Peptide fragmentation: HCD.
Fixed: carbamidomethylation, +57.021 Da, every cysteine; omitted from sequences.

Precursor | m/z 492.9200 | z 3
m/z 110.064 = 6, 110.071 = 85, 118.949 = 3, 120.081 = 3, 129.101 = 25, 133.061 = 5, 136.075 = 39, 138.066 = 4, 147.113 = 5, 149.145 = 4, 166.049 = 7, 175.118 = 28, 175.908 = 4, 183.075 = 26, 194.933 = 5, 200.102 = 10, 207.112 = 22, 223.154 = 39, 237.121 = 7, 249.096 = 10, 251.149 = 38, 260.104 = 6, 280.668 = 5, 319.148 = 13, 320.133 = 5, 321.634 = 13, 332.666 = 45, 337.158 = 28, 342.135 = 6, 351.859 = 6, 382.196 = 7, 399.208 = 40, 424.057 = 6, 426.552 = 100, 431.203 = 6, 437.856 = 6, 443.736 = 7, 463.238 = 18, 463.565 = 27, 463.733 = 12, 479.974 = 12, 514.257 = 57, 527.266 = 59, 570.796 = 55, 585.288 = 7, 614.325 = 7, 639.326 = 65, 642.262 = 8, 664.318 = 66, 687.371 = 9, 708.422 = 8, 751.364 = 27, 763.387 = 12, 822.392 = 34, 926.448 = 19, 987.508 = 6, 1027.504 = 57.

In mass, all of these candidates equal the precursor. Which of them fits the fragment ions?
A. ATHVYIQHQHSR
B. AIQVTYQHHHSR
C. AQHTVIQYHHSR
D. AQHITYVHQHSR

Chosen: D (AQHITYVHQHSR). Counting the matched b and y ions gives 5 for A, 2 for B, 6 for C and 15 for D.

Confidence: very strong
Peak labels: 110.07 is imm. H, 136.08 is imm. Y, 175.12 is y1+, 183.08 is b2-NH3+, 200.10 is b2+, 223.15 is int. HI-CO, 251.15 is int. HI, 319.15 is b3-H2O+, 320.13 is b3-NH3+, 332.67 is y5++, 337.16 is b3+, 382.20 is y6++, 399.21 is y3+, 426.55 is y10+++, 463.73 is y7++, 514.26 is y8++, 527.27 is y4+, 570.80 is y9++, 639.33 is y10++, 664.32 is y5+, 763.39 is y6+, 926.45 is y7+, 1027.50 is y8+